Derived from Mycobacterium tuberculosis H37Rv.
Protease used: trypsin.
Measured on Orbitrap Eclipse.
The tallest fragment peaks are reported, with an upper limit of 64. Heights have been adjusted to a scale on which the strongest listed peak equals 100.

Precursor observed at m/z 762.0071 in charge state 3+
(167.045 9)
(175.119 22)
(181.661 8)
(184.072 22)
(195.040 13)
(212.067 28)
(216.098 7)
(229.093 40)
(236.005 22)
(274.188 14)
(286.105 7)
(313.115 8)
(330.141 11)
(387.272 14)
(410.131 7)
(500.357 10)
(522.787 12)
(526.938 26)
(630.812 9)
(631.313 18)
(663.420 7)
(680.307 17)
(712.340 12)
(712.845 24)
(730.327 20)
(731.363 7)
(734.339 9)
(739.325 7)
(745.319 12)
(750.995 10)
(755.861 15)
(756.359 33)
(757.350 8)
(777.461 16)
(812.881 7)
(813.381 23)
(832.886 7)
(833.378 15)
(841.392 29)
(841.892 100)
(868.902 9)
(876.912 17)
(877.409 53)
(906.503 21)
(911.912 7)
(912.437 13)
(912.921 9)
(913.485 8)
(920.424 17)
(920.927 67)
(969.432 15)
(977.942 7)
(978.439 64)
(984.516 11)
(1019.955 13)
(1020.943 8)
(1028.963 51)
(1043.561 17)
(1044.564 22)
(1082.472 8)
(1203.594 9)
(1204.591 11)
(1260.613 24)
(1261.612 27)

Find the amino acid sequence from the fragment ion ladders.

The precursor at m/z 762.0071, charge 3+, has a neutral mass of 2282.999 Da.

y ladder, read from the C-terminal end, beginning with water plus a proton (19.018):
y1 175.119: +156.101 = R
y2 274.188: +99.069 = V
y3 387.272: +113.084 = L/I
y4 500.357: +113.085 = L/I
y5 663.420: +163.063 = Y
y6 777.461: +114.041 = N
y7 906.503: +129.042 = E
y8 1043.561: +137.058 = H
y9 1203.594: +160.033 = C(+57.02)
y10 1260.613: +57.019 = G
Spacing between the final y ion and MH+: 1023.39 = a gap, left open

The b series is read from the N-terminus and starts from a proton (1.007):
b2 229.093: +228.086 = possibly M + P, or N + N
b3 330.141: +101.048 = T

Given the precursor mass, the b ion at 330.141 and the y ion at 1260.613 break bonds that are 694.26 apart: a gap, left open

These singly charged ions give only part of the sequence: {228.086}T{694.26}GC(cam)HENYLLVR. Read L as L or I.

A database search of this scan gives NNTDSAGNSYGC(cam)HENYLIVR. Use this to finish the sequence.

228.086 Da is NN, whose residues add up to 228.086.
694.26 Da is DSAGNSY, whose residues add up to 694.256.
Total: 2282.997 Da calculated, 2282.999 Da from the precursor.

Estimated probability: 0.99
Assignments:
* 175.119 = y1
* 212.067 = b2-17
* 216.098 = internal SAG
* 229.093 = b2
* 274.188 = y2
* 313.115 = b3-17
* 330.141 = b3
* 387.272 = y3
* 500.357 = y4
* 630.812 = y10^2
* 663.420 = y5
* 712.340 = y11^2
* 755.861 = y12^2
* 777.461 = y6
* 812.881 = y13^2
* 832.886 = y14-17^2
* 841.392 = y14^2
* 876.912 = y15^2
* 906.503 = y7
* 911.912 = y16-17^2
* 920.424 = y16^2
* 969.432 = y17-17^2
* 977.942 = y17^2
* 1019.955 = y18-17^2
* 1043.561 = y8
* 1044.564 = y8+i
* 1203.594 = y9
* 1204.591 = y9+i
* 1260.613 = y10
* 1261.612 = y10+i